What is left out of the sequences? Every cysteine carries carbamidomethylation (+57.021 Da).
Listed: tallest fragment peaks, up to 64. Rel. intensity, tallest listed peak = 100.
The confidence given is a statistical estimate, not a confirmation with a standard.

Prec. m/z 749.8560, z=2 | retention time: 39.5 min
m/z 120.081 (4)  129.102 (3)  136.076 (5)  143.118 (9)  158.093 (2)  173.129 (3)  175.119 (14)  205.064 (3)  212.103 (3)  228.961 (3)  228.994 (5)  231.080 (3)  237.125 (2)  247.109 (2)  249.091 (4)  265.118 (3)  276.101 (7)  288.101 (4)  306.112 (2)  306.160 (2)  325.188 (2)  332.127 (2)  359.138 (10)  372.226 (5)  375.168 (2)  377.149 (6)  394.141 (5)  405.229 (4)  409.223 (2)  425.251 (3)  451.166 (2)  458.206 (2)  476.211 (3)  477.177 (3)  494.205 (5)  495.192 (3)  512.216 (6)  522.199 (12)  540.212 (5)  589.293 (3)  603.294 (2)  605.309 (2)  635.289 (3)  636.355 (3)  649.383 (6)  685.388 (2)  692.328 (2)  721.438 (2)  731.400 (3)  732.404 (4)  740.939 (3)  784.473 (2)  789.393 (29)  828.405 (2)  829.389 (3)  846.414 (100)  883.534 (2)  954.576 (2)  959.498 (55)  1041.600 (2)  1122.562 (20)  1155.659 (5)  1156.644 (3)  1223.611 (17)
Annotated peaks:
y1 +R	175.12
y2 +M	306.16
y3 +V	405.23
y5 +AE	605.31
y7 +PS	789.39
y8 +G	846.41
y9 +I	959.50
y10 +Y	1122.56
y11 +T	1223.61
b3 +AGM(ox)	276.10
b4 +T	377.15
b5 +Y	540.21
y1-NH3	158.09
y8-H2O	828.41
y8-NH3	829.39
b3-CH4SO	212.10
b4-H2O	359.14
b5-CH4SO	476.21
b5-H2O	522.20
b6-H2O	635.29
a5	512.22
int GM(ox)	205.06
int M(ox)T-H2O	231.08
int TY-CO	237.13
int TY-H2O	247.11
int M(ox)T	249.09
int TY	265.12
int GM(ox)T-H2O	288.10
int GM(ox)T	306.11
imm Y	136.08
Likeliest peptide: AGM(ox)TYIGPSAEVMR (almost certain)
Calculated monoisotopic mass: 1497.6956 Da | Mass error: +1.2 ppm | Cleavages seen: 9 of 13 | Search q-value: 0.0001 | Precursor neutral mass: 1497.697 Da

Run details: Peptides were produced with trypsin as the protease. Recorded with HCD fragmentation (instrument: Orbitrap Exploris 480).